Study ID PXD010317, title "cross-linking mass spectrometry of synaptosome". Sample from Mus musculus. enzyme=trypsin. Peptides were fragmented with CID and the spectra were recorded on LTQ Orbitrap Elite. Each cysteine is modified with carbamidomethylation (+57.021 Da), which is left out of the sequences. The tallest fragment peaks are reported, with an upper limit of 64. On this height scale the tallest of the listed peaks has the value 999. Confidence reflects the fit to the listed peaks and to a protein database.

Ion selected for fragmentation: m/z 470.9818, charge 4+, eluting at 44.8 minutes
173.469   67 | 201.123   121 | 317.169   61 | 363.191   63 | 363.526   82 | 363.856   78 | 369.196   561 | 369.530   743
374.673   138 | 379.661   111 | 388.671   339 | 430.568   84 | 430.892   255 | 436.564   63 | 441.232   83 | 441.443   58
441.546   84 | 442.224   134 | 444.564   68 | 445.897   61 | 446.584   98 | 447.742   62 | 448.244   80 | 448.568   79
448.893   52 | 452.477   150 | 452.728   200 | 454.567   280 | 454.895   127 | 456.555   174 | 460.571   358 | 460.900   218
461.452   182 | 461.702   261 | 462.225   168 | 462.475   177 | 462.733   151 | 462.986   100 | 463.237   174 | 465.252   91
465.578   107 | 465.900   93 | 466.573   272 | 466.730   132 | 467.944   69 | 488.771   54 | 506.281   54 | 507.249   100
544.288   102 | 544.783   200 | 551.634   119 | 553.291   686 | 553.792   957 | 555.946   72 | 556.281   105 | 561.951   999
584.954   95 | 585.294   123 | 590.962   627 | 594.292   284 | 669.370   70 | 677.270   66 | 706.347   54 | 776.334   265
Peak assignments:
| m/z | ion |
|---|---|
| 506.281 | y4 |
| 447.742 | y8^2 |
| 553.291 | y10^2 +PN |
| 369.196 | y10^3 |
| 441.546 | y12^3 +GC |
| 201.123 | b2 +VT |
| 776.334 | b7 |
| 388.671 | b7^2 |
| 544.288 | y10-18^2 |
| 369.530 | y10^3 iso1 |
Peptide: VTRSDGCPNSTSLPHPR (confidence 0.90)
Cleavages seen: 5 of 16
Protein: SH2 domain-containing protein 3C (Sh2d3c, Q9QZS8)
Position in protein: 366-382
Precursor neutral mass: 1879.898 Da
Order not shown by the fragments: V1-T2, R3-D5, G6-C7, P8-N9, S10-L13, P14-R17